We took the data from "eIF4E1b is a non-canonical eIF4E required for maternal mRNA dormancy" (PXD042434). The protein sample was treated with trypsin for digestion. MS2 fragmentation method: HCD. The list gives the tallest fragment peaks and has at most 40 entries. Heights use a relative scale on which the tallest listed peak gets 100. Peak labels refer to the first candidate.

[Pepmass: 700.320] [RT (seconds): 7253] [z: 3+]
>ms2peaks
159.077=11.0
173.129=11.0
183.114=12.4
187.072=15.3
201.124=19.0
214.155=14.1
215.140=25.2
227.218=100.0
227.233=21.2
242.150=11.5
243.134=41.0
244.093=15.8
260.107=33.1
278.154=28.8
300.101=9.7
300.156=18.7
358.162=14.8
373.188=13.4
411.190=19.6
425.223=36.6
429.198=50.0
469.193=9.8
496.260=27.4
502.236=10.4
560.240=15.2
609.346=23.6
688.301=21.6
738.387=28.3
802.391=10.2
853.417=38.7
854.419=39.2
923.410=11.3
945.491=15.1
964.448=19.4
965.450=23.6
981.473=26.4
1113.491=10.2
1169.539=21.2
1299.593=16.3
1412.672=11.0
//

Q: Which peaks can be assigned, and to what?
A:
278.154,y2 +MK
425.223,y3 +F
496.260,y4 +A
609.346,y5 +L
738.387,y6 +E
853.417,y7 +D
981.473,y8 +Q
1169.539,y10 +GM
187.072,b2 +AD
300.156,b3 +L
429.198,b4 +E
560.240,b5 +M
688.301,b6 +Q
964.448,y8-NH3
411.190,b4-H2O
159.077,a2
214.155,int. QI-CO
215.140,int. LE-CO
242.150,int. QI
243.134,int. LE
244.093,int. QD
260.107,int. MQ
358.162,int. DLE
373.188,int. MQI
502.236,int. LEMQ
854.419,y7+i
965.450,y8-NH3+i

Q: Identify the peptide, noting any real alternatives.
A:
1) ADLEMQIEGMQDELAFMK (prob. 0.99)